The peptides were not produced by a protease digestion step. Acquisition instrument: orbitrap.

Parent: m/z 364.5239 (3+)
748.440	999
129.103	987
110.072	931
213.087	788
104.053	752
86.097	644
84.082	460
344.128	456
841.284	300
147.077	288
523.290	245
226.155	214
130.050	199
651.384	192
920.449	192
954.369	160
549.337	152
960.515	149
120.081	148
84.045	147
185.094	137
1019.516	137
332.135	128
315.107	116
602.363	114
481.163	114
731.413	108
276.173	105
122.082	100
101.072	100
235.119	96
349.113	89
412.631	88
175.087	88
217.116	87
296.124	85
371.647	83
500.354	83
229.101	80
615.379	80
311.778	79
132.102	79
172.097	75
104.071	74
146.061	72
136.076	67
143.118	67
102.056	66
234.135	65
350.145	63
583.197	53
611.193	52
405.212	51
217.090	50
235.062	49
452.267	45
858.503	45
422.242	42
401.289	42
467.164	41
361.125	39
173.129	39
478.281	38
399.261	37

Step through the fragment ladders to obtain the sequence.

The neutral mass calculated from the precursor m/z 364.5239 and charge 3+ is 1090.550 Da.

From a start of water plus a proton (19.018), the y ions read from the C-terminal end:
y1 147.077: +128.059 = Q
y3 422.242: +275.165 = a gap that could be F + K
y4 523.290: +101.048 = T
y5 651.384: +128.094 = K
y6 748.440: +97.056 = P
y8 960.515: +212.075 = a gap that could be D + P
From the final y ion to the whole peptide (MH+): 131.04 = M

b-ion ladder, read starting at the N-terminus, from a single proton (1.007):
b2 229.101: +228.094 = a gap that could be D + L/I, or E + V, or M + P, or N + N
b3 344.128: +115.027 = D

Joining the ladders at b 229.101 and y 960.515: 97.05 = P

Together the steps give MPDPKT[275.165 Da]Q, with each open stretch written as its mass.

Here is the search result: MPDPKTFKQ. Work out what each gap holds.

FK accounts for the 275.165 gap (calc. 275.163).
Total: 1090.548 Da calculated, 1090.550 Da from the precursor.

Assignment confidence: 99%
Annotated peaks:
84.05  Imm-Q-17
84.08  Imm-K-17
101.07  Imm-Q
104.05  Imm-M
120.08  Imm-F
130.05  y1-17
147.08  y1
229.10  b2
344.13  b3
405.21  y3-17
422.24  y3
523.29  y4
602.36  internal-PKTFK
651.38  y5
731.41  y6-17
748.44  y6
960.52  y8
Another precursor seems to contribute: HPDKDVRLL (3+, m/z 364.88): y1 132.10, b2 235.12, b3 350.15, y3 401.29, y4 500.35, y7 858.50